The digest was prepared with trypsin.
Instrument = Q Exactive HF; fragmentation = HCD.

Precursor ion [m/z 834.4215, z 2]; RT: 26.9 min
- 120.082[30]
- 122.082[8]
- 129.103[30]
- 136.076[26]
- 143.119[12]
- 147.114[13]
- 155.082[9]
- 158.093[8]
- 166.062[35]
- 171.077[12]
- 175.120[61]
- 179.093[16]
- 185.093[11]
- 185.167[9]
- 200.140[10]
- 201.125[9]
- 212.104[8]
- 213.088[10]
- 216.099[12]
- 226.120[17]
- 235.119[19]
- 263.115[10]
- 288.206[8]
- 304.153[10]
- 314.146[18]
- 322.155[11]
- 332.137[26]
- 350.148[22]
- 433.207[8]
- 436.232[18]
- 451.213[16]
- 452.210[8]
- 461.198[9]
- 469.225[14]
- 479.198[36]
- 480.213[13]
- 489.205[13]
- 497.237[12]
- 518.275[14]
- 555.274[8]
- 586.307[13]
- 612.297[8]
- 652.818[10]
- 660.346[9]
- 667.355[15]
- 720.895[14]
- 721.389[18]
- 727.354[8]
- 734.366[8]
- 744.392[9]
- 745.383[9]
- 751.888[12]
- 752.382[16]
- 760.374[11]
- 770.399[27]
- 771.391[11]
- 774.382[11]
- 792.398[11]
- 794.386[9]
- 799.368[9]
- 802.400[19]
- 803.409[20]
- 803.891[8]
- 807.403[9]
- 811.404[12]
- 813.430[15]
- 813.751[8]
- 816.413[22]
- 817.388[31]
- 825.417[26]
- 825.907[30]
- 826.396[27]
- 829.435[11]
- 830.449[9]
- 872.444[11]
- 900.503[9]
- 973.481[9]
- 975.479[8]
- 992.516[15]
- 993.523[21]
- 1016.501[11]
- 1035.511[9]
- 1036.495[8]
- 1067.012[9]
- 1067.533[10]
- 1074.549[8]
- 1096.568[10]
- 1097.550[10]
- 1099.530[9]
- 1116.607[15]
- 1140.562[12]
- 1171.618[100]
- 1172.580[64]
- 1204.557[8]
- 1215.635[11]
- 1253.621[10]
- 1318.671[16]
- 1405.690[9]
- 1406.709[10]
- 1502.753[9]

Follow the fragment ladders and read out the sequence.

Since the precursor at m/z 834.4215 has charge 2+, its neutral mass is 1666.828 Da.

From a start of water plus a proton (19.018), the y ions read from the C-terminal end:
y1 175.120: +156.102 = R
y? 744.392: +569.272 = an unread stretch
y? 872.444: +128.052 = Q
y? 1074.549: +202.105 = a mass that would fit T + T
y? 1171.618: +97.069 = P
y? 1318.671: +147.053 = F
y? 1405.690: +87.019 = S
y? 1502.753: +97.063 = P
From the last y ion up to MH+: 165.08 = H with the terminal +27.99

Series: b; read from: N-terminus; start: a proton (1.007):
b1 166.062: +165.055 = H with the terminal +27.99
b2 263.115: +97.053 = P
b3 350.148: +87.033 = S

The steps fix [Formyl]-HPSFP{202.105}Q{569.272}R, where a mass stands for residues that they leave open.

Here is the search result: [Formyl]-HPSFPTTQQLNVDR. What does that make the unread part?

- TT: calculated 202.095, observed 202.105
- QLNVD: calculated 569.281, observed 569.272
The peptide's calculated mass is 1666.806 Da.

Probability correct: 90%
Peak annotations: y1 175.120, y6 744.392, y7 872.444, y9 1074.549, y10 1171.618, y10++ 586.307, y11 1318.671, y12 1405.690, y13 1502.753, y13++ 751.888, b1 166.062, b2 263.115, b3 350.148, y1-NH3 158.093, b3-H2O 332.137, b4-H2O 479.198, a2 235.119, a3 322.155, p-H2O++ 825.417, p-NH3++ 825.907, int SFPT 433.207, immonium F 120.082